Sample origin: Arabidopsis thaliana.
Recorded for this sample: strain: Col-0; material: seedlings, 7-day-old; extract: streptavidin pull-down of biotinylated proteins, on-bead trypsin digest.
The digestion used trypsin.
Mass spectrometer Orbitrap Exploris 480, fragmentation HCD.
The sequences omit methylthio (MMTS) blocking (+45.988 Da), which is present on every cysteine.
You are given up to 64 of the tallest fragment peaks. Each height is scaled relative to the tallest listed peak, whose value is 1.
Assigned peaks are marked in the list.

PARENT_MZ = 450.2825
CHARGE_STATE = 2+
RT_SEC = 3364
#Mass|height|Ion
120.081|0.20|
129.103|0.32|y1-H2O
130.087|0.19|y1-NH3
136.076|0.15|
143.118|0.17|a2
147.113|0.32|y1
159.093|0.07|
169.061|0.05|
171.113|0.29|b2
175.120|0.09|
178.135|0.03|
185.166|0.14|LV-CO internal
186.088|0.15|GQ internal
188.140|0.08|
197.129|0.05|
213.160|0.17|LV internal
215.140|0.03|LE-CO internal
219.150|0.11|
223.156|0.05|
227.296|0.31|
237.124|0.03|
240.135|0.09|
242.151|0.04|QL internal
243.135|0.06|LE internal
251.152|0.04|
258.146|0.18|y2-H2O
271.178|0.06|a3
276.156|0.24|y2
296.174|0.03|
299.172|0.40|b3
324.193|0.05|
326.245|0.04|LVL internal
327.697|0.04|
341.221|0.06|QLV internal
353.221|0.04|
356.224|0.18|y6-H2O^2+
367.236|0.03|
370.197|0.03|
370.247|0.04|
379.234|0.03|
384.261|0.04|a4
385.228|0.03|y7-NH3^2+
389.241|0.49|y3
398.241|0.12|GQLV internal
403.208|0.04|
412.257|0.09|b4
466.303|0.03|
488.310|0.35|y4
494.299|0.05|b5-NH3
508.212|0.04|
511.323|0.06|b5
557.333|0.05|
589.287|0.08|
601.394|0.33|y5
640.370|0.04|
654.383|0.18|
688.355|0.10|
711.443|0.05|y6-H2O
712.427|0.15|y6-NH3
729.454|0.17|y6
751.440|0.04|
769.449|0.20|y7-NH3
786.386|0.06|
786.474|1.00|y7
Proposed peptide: LGQLVLEK
Confidence in the match: confident
Other contenders: none
Modifications: none | Chemical formula: C41H74N10O12 | Calculated monoisotopic mass: 898.5488 Da | Share of listed intensity explained: 73% | Cleavages seen: 7 of 7 | Precursor neutral mass: 898.550 Da